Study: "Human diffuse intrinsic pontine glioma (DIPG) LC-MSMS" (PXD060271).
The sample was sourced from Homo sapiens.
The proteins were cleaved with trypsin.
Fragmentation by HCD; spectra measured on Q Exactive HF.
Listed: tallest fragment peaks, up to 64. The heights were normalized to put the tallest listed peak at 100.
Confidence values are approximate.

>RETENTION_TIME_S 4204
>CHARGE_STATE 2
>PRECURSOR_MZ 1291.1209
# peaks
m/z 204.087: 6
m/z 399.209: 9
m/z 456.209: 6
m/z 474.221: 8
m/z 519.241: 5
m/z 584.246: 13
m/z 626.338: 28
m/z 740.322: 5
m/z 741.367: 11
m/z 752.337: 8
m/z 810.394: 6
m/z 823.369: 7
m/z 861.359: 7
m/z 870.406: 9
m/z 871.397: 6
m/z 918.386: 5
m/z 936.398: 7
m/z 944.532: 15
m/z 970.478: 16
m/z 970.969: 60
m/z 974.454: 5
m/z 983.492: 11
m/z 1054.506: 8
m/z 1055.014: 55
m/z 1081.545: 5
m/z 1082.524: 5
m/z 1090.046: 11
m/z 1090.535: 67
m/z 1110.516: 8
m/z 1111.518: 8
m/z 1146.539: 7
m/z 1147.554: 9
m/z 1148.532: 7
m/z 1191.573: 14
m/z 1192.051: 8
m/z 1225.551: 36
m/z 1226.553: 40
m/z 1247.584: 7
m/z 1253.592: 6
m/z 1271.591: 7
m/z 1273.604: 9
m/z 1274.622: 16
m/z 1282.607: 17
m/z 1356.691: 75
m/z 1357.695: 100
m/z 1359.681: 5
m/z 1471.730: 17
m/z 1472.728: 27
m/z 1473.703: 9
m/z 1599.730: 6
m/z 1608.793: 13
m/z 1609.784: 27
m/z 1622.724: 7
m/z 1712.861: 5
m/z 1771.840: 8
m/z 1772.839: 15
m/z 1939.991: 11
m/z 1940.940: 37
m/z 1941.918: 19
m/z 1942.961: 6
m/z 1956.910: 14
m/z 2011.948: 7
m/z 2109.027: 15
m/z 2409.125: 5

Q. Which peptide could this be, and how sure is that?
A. SISDAPAPAYHDPLYLEDQVSHR
How sure: almost certain

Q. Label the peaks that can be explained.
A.
399.209: y3
456.209: b5-H2O
474.221: b5
584.246: int. PAYHD
626.338: y5
741.367: y6
810.394: b9
870.406: y7
970.478: y16++
983.492: y8
1054.506: y18++
1082.524: a11
1090.046: y19++
1110.516: b11
1111.518: b11 iso1
1146.539: y9
1147.554: y20++
1225.551: b12
1226.553: b12 iso1
1247.584: y22++
1282.607: precursor-NH3++
1356.691: y11
1357.695: y11 iso1
1471.730: y12
1472.728: y12 iso1
1608.793: y13
1771.840: y14
1772.839: y14 iso1

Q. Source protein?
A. Receptor expression-enhancing protein 4 (REEP4, Q9H6H4), residues 158 to 180.